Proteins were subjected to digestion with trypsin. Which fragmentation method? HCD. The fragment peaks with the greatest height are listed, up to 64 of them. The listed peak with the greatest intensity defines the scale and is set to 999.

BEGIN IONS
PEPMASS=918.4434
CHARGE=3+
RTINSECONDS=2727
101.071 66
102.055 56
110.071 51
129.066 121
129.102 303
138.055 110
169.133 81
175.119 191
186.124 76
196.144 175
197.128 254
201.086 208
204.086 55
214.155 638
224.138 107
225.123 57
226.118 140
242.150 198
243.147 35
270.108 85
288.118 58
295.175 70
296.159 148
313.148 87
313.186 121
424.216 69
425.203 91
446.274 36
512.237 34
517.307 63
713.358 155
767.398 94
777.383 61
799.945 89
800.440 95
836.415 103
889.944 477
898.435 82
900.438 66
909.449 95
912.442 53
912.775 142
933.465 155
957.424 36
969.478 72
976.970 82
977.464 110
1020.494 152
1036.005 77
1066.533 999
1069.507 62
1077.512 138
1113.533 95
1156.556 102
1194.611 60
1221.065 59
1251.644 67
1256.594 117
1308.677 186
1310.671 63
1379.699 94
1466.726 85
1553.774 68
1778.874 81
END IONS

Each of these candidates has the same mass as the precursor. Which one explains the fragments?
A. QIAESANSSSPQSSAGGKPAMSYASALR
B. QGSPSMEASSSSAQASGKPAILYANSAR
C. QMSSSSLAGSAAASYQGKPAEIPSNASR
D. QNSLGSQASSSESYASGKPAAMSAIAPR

The answer is QIAESANSSSPQSSAGGKPAMSYASALR, option A.

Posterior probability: 99%
Fragment matches: y10 (1066.533); a2 (214.155); y18++ (889.944); AE internal (201.086); b2 (242.150); y1 (175.119); y13 (1308.677); y19++ (933.465); y21++ (1020.494); b3-NH3 (296.159); p-NH3+++ (912.775); PQ internal (226.118); y22++ (1077.512); b3 (313.186); AG internal (129.066); y26++ (1256.594); y20++ 13C (977.464); b2-H2O (224.138); y24++ (1156.556); y14 (1379.699); y7 (767.398); b4-NH3 (425.203); SPQ internal (313.148); AES-H2O internal (270.108); y15 (1466.726); y8 (898.435); y20++ (976.970); y18 (1778.874); GK internal (186.124); y9 (969.478); b3-H2O (295.175); b4-H2O (424.216); y16 (1553.774); y12 (1251.644); a1 (101.071); y5 (517.307); y16++ (777.383); y11 (1194.611); y25++ (1221.065); AES internal (288.118); b2-NH3 (225.123); E immonium (102.055); p-H2O+++ (912.442); y4 (446.274); b10-H2O (957.424); GGK internal (243.147); b5-NH3 (512.237)